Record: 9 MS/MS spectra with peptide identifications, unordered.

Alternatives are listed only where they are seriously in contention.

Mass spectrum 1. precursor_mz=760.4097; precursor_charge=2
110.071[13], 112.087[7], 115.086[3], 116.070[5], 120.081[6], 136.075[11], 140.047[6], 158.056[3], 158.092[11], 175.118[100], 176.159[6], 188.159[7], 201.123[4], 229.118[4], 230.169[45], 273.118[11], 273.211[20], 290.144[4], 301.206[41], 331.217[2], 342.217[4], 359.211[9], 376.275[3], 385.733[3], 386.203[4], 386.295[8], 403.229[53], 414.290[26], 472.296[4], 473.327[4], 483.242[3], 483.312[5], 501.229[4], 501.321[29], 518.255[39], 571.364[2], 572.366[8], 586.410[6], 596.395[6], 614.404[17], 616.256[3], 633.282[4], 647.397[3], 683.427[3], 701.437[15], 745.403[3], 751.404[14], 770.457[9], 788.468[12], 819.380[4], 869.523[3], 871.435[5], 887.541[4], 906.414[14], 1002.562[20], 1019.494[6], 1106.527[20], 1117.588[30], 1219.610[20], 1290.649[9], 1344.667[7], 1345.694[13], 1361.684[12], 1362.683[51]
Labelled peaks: immonium R-NH3 at 112.087, y1-NH3 at 158.092, y1 at 175.118, internal LS at 201.123, internal DL at 229.118, whole tag at 230.169, y2-NH3 at 273.118, a1 at 273.211, y2 at 290.144, b1 at 301.206, y3-NH3 at 386.203, a2 at 386.295, y3 at 403.229, b2 at 414.290, a3 at 473.327, b3-H2O at 483.312, y4-NH3 at 501.229, b3 at 501.321, y4 at 518.255, a4 at 586.410, b4-H2O at 596.395, b4 at 614.404, y5-NH3 at 616.256, y5 at 633.282, b5-H2O at 683.427, b5 at 701.437, parent-H2O 2+ at 751.404, b6-H2O at 770.457, b6 at 788.468, y7 at 819.380, b7-H2O at 869.523, b7 at 887.541, y8 at 906.414, b8 at 1002.562, y9 at 1019.494, y10 at 1106.527, b9 at 1117.588, y11 at 1219.610, b11 at 1345.694
Likeliest peptide: [TMT6plex]-ALSISSVDDLDR
Probability correct: 99%

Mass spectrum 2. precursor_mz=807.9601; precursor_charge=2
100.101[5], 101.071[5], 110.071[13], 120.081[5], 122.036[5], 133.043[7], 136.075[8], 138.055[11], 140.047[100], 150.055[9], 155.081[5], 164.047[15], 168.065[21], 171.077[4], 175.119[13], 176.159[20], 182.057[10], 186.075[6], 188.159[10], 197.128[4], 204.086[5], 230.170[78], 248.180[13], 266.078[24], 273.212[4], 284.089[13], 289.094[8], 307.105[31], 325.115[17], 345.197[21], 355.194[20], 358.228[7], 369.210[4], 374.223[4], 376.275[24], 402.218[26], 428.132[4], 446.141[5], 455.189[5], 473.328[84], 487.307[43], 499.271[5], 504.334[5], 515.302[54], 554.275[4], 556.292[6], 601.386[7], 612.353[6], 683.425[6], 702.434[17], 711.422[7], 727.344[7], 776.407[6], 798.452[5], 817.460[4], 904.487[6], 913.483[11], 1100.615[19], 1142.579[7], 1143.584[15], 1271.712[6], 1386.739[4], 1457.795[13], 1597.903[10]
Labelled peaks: immonium Q at 101.071, whole tag at 230.170, b1 at 345.197, a2 at 374.223, y1 at 376.275, b2 at 402.218, y2 at 473.328, a3 at 487.307, b3 at 515.302, y3 at 601.386, b4 at 612.353, a5 at 683.425, y4 at 702.434, b5 at 711.422, b6 at 798.452, y5 at 817.460, y6 at 904.487, b7 at 913.483, y8 at 1100.615, b9 at 1142.579
Likeliest peptide: [TMT6plex]-DGLPVSDTQPK[TMT6plex]
Probability correct: 99%

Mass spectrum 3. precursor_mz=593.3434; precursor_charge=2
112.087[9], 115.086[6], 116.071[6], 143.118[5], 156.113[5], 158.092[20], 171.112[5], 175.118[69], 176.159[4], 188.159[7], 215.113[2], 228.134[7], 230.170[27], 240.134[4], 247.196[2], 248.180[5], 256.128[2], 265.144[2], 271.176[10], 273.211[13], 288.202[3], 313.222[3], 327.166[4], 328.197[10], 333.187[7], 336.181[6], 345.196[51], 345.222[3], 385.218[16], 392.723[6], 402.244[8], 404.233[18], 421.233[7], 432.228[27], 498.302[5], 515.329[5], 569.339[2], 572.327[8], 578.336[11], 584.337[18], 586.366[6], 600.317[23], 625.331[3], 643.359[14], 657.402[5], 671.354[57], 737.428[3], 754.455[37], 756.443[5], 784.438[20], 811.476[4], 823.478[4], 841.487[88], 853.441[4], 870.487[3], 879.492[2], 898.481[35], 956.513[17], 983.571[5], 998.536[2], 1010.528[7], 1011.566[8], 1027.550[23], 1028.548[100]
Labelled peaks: immonium R-NH3 at 112.087, internal LG-CO at 143.118, y1-NH3 at 158.092, internal LG at 171.112, y1 at 175.118, internal LGG at 228.134, whole tag at 230.170, internal PAA at 240.134, internal SPA at 256.128, y2-NH3 at 271.176, y2 at 288.202, internal SPAA at 327.166, y3-NH3 at 328.197, b1 at 345.196, y3 at 345.222, y4-NH3 at 385.218, y4 at 402.244, a2 at 404.233, b2 at 432.228, y5-NH3 at 498.302, y5 at 515.329, y6-NH3 at 569.339, parent-H2O 2+ at 584.337, y6 at 586.366, b4 at 600.317, a5 at 643.359, y7 at 657.402, b5 at 671.354, y8-NH3 at 737.428, y8 at 754.455, a6 at 756.443, b6 at 784.438, y9-H2O at 823.478, y9 at 841.487, a8 at 870.487, b8 at 898.481, a9 at 983.571, b9 at 1011.566
Likeliest peptide: [TMT6plex]-DSPAALGGLR
Probability correct: 99%

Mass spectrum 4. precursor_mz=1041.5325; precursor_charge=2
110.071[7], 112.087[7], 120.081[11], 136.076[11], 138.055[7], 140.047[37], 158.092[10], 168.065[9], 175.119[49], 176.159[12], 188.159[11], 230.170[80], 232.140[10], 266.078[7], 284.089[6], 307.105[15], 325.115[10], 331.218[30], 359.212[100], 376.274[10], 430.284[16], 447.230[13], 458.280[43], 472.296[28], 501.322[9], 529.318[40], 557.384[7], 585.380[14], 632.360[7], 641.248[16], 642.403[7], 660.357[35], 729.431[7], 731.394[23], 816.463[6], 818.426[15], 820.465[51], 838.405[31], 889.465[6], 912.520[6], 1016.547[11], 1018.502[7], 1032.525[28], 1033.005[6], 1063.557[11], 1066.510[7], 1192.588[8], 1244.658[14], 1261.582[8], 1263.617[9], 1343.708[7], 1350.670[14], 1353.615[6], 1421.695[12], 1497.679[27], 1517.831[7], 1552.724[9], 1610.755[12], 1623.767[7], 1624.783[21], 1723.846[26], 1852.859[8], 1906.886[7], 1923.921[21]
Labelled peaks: immonium R-NH3 at 112.087, immonium Y at 136.076, y1-NH3 at 158.092, y1 at 175.119, whole tag at 230.170, a1 at 331.218, b1 at 359.212, y4 at 447.230, b2 at 472.296, a3 at 557.384, b3 at 585.380, b4 at 642.403, b5 at 729.431, b6 at 816.463, y7 at 838.405, b8 at 1016.547, parent-H2O 2+ at 1032.525, parent-NH3 2+ at 1033.005, y9 at 1066.510, b10 at 1244.658, b11 at 1343.708, y12 at 1353.615, y14 at 1497.679, y15 at 1610.755, y16 at 1723.846
Likeliest peptide: [TMT6plex]-ELLGSSAEIDVYEASNR
Probability correct: 99%
Probably co-isolated: [TMT6plex]-EVAMASAEGADGSVFVVGR, 2+, precursor 1041.03. Ions: y2 at 232.140, b2 at 458.280, b3 at 529.318, b4 at 660.357, b5 at 731.394, b6 at 818.426, y8 at 820.465, b7 at 889.465, b8 at 1018.502, y11 at 1063.557, y12 at 1192.588, y14 at 1350.670, y15 at 1421.695, y17 at 1623.767

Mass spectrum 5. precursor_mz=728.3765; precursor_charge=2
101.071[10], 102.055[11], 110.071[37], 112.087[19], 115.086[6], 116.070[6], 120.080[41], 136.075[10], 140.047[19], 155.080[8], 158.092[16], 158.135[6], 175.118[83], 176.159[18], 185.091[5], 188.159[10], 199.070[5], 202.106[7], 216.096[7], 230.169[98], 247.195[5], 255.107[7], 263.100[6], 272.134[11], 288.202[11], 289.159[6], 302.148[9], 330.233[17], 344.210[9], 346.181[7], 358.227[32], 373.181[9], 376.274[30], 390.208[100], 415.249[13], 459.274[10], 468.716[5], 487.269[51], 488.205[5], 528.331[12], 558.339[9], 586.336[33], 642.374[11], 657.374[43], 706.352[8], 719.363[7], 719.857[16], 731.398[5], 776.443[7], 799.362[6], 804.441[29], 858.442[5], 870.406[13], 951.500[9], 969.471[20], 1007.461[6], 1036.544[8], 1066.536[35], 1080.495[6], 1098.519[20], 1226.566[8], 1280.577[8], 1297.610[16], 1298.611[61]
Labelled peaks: immonium Q at 101.071, immonium E at 102.055, immonium R-NH3 at 112.087, immonium F at 120.080, y1-NH3 at 158.092, y1 at 175.118, internal TN at 216.096, whole tag at 230.169, internal FD at 263.100, y2-NH3 at 272.134, y2 at 289.159, a1 at 330.233, b1 at 358.227, y3-NH3 at 373.181, y3 at 390.208, a2 at 459.274, b2 at 487.269, y4-NH3 at 488.205, a3 at 558.339, b3 at 586.336, b4 at 657.374, parent-H2O 2+ at 719.363, parent-NH3 2+ at 719.857, a5 at 776.443, y6 at 799.362, b5 at 804.441, y7 at 870.406, b6 at 951.500, y8 at 969.471, b7 at 1066.536, y9 at 1098.519
Likeliest peptide: [TMT6plex]-QEVAFFDTNR
Probability correct: 99%

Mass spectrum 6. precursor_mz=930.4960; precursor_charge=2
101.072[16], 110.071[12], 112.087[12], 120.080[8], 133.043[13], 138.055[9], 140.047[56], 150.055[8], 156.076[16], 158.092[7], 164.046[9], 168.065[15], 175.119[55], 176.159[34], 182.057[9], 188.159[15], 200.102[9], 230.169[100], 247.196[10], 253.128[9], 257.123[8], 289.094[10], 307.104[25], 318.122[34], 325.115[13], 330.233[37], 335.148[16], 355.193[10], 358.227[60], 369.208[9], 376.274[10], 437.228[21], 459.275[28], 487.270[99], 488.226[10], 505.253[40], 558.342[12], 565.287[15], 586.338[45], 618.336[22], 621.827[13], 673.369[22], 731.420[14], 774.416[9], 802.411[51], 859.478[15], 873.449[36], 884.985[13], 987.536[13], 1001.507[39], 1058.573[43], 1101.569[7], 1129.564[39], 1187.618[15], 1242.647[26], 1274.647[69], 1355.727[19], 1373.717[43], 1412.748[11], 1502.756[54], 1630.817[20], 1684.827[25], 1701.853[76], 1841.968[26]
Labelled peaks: immonium Q at 101.072, immonium R-NH3 at 112.087, immonium C(cam) at 133.043, y1-NH3 at 158.092, y1 at 175.119, internal AQ at 200.102, whole tag at 230.169, internal QQ at 257.123, y2-NH3 at 318.122, a1 at 330.233, y2 at 335.148, b1 at 358.227, a2 at 459.275, b2 at 487.270, y4-NH3 at 488.226, y4 at 505.253, a3 at 558.342, b3 at 586.338, y5 at 618.336, b4 at 673.369, y6 at 731.420, a5 at 774.416, b5 at 802.411, y7 at 859.478, b6 at 873.449, y8 at 987.536, b7 at 1001.507, y9 at 1058.573, a8 at 1101.569, b8 at 1129.564, y10 at 1187.618, b9 at 1242.647, y11 at 1274.647, b10 at 1355.727, y12 at 1373.717, b11 at 1412.748, y13 at 1502.756
Likeliest peptide: [TMT6plex]-QEVSEAQQLIGIC[Carbamidomethyl]R
Probability correct: 99%

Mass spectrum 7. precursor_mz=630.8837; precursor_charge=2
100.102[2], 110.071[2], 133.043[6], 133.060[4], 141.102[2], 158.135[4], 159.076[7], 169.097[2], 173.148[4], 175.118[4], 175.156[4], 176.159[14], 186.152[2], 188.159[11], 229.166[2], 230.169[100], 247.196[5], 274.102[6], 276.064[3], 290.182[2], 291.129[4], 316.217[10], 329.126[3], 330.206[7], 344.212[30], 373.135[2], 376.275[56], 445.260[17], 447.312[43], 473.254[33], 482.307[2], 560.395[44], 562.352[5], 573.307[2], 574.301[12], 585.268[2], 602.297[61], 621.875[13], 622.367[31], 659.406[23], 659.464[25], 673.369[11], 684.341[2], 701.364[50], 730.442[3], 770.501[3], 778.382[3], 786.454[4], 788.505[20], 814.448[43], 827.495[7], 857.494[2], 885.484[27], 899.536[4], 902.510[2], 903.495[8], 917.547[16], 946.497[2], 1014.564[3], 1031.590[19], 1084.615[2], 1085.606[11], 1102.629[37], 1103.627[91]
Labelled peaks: whole tag at 230.169, a1 at 316.217, b1 at 344.212, y1 at 376.275, a2 at 445.260, y2 at 447.312, b2 at 473.254, y3 at 560.395, a3 at 574.301, b3-NH3 at 585.268, b3 at 602.297, parent-H2O 2+ at 621.875, parent-NH3 2+ at 622.367, y4 at 659.464, a4 at 673.369, b4-NH3 at 684.341, b4 at 701.364, y5-H2O at 770.501, a5 at 786.454, y5 at 788.505, b5 at 814.448, a6 at 857.494, b6 at 885.484, y6-H2O at 899.536, y6 at 917.547
Likeliest peptide: [TMT6plex]-NEEVLAK[TMT6plex]
Probability correct: 99%

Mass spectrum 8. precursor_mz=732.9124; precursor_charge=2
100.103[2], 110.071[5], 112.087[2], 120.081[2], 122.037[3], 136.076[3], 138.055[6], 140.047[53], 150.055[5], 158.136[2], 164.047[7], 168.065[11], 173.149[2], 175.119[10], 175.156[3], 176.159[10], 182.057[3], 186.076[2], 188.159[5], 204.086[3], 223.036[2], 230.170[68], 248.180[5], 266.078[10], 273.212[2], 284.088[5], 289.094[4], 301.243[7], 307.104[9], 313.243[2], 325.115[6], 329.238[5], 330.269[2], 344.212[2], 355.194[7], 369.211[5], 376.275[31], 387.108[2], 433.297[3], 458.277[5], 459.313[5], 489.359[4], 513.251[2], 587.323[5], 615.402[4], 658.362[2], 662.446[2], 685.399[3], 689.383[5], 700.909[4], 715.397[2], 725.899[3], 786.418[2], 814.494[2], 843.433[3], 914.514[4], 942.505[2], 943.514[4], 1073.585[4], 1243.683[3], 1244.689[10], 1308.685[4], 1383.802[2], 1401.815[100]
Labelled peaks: whole tag at 230.170, a1 at 301.243, b1 at 329.238, y1 at 376.275, b2 at 458.277, y2-CH4SO at 459.313, b3 at 587.323, y4-CH4SO at 615.402, b4 at 658.362, parent-CH4SO 2+ at 700.909, b5 at 786.418, y6-CH4SO at 814.494, b6 at 843.433, a7 at 914.514, b7 at 942.505
Likeliest peptide: [TMT6plex]-VEEAQGVM[Oxidation]K[TMT6plex]
Probability correct: 90%

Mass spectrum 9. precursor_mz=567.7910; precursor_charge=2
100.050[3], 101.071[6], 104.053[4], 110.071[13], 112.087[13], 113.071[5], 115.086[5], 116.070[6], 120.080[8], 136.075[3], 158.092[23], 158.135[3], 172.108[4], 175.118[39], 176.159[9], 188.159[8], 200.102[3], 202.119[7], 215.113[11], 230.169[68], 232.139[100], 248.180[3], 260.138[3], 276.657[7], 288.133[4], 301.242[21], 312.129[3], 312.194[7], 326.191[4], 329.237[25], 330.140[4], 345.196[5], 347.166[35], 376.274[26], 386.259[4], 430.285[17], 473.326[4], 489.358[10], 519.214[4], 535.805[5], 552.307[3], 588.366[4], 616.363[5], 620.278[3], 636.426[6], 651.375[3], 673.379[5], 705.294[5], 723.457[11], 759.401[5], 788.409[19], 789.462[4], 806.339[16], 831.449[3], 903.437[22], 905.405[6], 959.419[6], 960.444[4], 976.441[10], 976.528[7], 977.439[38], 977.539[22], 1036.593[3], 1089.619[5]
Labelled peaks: immonium R-NH3 at 112.087, y1-NH3 at 158.092, y1 at 175.118, y2-NH3 at 215.113, whole tag at 230.169, y2 at 232.139, internal TW-CO at 260.138, internal TW at 288.133, a1 at 301.242, b1 at 329.237, y3-NH3 at 330.140, y3 at 347.166, b2 at 430.285, y5 at 519.214, a3 at 588.366, b3 at 616.363, b4 at 673.379, y6 at 705.294, b5 at 788.409, y7 at 806.339, b6 at 903.437
Likeliest peptide: [TMT6plex]-VTWGDDGR
Probability correct: 99%

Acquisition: Sample from Nematostella vectensis. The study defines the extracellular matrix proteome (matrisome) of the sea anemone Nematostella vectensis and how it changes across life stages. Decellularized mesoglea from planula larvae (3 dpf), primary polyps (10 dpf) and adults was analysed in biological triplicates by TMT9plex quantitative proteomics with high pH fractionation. Enzymatic digestion was performed using trypsin. Acquisition instrument: Q Exactive.